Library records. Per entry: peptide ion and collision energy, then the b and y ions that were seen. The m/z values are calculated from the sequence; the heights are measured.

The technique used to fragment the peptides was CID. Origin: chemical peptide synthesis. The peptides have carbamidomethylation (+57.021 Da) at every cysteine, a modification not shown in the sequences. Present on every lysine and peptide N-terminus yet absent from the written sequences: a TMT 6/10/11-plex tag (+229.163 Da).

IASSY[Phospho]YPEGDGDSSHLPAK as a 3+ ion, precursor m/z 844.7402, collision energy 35
343.254	50	b1
376.276	220	y1
397.758	40	y5++
414.291	50	b2
441.274	10	y6++
447.313	40	y2
484.790	40	y7++
501.323	30	b3
542.303	30	y8++
544.366	999	y3
570.814	160	y9++
588.355	30	b4
628.328	40	y10++
656.838	140	y11++
657.450	330	y4
721.360	30	y12++
769.886	160	y13++
794.509	110	y5
831.385	50	b5
851.418	20	y14++
881.541	30	y6
938.385	330	b15++
968.573	40	y7
972.933	70	y15++
994.448	500	b6
1016.449	30	y16++
1043.454	30	b17++
1059.965	50	y17++
1078.972	30	b18++
1083.600	20	y8
1095.483	60	y18++
1140.621	50	y9
1220.544	130	b8
1277.565	20	b9
1312.669	30	y11
1392.592	120	b10
1564.641	40	b12

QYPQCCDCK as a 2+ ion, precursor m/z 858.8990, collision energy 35
358.229	370	b1
376.276	100	y1
406.186	10	y4++
486.201	30	y5++
521.292	509	b2
536.306	639	y2
598.757	90	y7++
618.345	30	b3
651.333	90	y3
680.288	200	y8++
746.403	90	b4
811.364	130	y4
906.434	30	b5
971.395	120	y5
1066.465	40	b6
1099.453	70	y6
1181.492	629	b7
1196.506	999	y7
1341.522	60	b8
1359.569	340	y8

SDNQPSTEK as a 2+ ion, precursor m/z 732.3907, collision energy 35
317.202	50	b1
376.276	350	y1
432.229	729	b2
505.318	110	y2
546.272	120	b3
606.366	100	y3
674.331	649	b4
693.398	60	y4
771.383	10	b5
790.451	999	y5
858.415	60	b6
918.509	70	y6
959.463	50	b7
1032.552	719	y7
1088.506	240	b8
1147.579	70	y8

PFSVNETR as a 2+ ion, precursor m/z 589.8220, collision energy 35
175.119	40	y1
260.130	10	y4++
276.167	639	y2
327.223	10	b1
474.291	90	b2
519.252	30	y4
561.323	170	b3
618.321	40	y5
660.392	150	b4
705.353	90	y6
774.435	200	b5
852.421	70	y7
903.477	999	b6
1004.525	140	b7

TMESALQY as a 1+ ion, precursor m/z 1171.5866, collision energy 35
462.258	50	b2
591.301	210	b3
678.333	220	b4
749.370	569	b5
862.454	769	b6
990.513	999	b7

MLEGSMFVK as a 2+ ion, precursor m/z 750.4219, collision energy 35
361.211	400	b1
376.276	500	y1
377.230	40	y4++
474.295	330	b2
475.344	280	y2
570.320	10	y8++
603.337	769	b3
622.413	390	y3
660.359	230	b4
753.453	30	y4
840.485	220	y5
878.431	320	b6
897.507	999	y6
1025.500	490	b7
1026.549	569	y7
1124.568	400	b8
1139.633	549	y8

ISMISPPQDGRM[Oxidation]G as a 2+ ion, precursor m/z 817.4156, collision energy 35
343.254	285	b1
430.286	143	b2
436.197	428	y4
561.327	428	b3
674.411	571	b4
706.382	428	b11++
761.443	999	b5
776.336	428	y7
779.900	143	b12++
873.388	428	y8
960.420	285	y9
1198.634	999	b9
1291.577	285	y12

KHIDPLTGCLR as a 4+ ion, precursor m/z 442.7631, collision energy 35
253.131	10	y4++
288.203	10	y2
362.747	30	b2++
408.723	200	y7++
419.289	20	b3++
421.932	170	b7+++
448.234	30	y3
476.803	999	b4++
505.255	110	y4
525.329	110	b5++
581.871	170	b6++
606.303	300	y5
632.395	20	b7++
816.440	60	y7

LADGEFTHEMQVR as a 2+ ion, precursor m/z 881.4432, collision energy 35
343.254	130	b1
402.246	20	y3
414.291	100	b2
529.318	869	b3
533.286	200	y4
550.782	30	b8++
586.340	40	b4
615.304	190	b9++
617.288	10	y10++
662.329	60	y5
680.824	80	b10++
710.320	30	y12++
715.382	200	b5
744.853	230	b11++
794.387	50	b12++
799.388	120	y6
862.451	100	b6
900.436	80	y7
963.498	90	b7
1047.504	190	y8
1100.557	70	b8
1176.547	30	y9
1229.600	140	b9
1233.568	999	y10
1348.595	100	y11
1360.641	30	b10
1419.632	160	y12
1488.699	30	b11
1587.767	70	b12